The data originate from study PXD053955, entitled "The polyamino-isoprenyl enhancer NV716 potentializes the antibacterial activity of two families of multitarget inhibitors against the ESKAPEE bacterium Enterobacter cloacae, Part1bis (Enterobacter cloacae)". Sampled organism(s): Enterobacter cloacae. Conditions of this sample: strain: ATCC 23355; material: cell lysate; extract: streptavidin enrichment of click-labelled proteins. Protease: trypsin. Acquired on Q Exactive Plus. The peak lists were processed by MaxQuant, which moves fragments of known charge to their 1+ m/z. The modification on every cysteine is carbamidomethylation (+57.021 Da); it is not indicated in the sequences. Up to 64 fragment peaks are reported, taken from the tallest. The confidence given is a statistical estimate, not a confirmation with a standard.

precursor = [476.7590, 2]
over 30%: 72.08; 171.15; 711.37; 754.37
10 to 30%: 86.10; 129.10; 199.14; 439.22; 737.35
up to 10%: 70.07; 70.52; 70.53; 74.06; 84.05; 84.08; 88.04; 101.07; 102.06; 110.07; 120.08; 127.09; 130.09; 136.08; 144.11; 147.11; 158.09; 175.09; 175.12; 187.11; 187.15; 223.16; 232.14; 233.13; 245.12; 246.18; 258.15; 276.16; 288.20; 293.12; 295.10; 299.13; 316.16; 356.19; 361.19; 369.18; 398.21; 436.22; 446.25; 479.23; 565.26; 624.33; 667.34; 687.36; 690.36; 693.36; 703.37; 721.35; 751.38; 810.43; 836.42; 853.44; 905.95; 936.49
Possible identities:
- VVSGK(carb)YEK, probability 0.90
Chemical formula: C42H69N11O14
Mass error: +0.9 ppm
Matched intensity: 69%
Neutral mass: 951.503 Da
Order not shown by the fragments: G4-K5
Assignments: Imm-V = 72.08 | Imm-E-H2O = 84.05 | Imm-K-NH3 = 84.08 | Imm-E = 102.06 | y1-H2O = 129.10 | y1-NH3 = 130.09 | Imm-Y = 136.08 | y1 = 147.11 | a2 = 171.15 | internal VS = 187.11 | b2 = 199.14 | y2-H2O = 258.15 | y2 = 276.16 | internal YE = 293.12 | internal SGK(carb) = 316.16 | y6-NH3++ = 369.18 | y3 = 439.22 | internal SGK(carb)Y = 479.23 | y5 = 667.34 | y6-NH3 = 737.35 | y6 = 754.37 | y7-NH3 = 836.42 | y7 = 853.44